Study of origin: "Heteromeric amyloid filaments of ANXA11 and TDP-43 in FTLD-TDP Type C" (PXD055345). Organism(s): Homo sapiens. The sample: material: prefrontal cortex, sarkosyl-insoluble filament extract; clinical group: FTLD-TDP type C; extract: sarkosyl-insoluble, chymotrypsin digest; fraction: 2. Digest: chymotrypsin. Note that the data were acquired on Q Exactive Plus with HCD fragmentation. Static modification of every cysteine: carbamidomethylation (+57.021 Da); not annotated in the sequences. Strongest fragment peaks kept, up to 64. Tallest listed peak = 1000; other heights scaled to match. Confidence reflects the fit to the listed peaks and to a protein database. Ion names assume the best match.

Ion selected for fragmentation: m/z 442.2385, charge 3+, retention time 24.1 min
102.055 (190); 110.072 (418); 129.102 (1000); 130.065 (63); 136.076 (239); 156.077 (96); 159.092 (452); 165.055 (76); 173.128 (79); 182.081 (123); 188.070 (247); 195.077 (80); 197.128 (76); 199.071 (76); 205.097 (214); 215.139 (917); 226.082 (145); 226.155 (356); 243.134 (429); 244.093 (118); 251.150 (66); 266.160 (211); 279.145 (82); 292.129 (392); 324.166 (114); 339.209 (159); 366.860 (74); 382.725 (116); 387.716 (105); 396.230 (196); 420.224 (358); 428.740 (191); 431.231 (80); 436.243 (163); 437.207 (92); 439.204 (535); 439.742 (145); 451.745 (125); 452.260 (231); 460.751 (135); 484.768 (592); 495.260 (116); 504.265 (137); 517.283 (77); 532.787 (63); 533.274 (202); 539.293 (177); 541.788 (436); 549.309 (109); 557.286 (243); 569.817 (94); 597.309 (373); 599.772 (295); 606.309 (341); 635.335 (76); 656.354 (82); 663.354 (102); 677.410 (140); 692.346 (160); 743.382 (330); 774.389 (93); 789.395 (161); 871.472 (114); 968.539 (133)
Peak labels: 205.097: y1 +W, 292.129: y2 +S, 420.224: y3 +K, 557.286: y4 +H, 279.145: y4^2, 656.354: y5 +V, 743.382: y6 +S, 871.472: y7 +K, 436.243: y7^2, 968.539: y8 +P, 484.768: y8^2, 541.788: y9^2 +N, 606.309: y10^2 +E, 243.134: b2 +LE, 532.787: y9-H2O^2, 533.274: y9-NH3^2, 597.309: y10-H2O^2, 437.207: b4-NH3, 215.139: a2, 226.082: int EN-H2O, 226.155: int PK, 244.093: int EN, 266.160: int HK, 324.166: int SVH, 452.260: int KSVH, 677.410: int PKSVHK, 102.055: imm. E, 110.072: imm. H, 159.092: imm. W
Top candidate: LENPKSVHKSW
Certainty: high, 99%
Calculated mass: 1323.6935 Da
Matched intensity: 58%
Organism: Homo sapiens
Order not shown by the fragments: none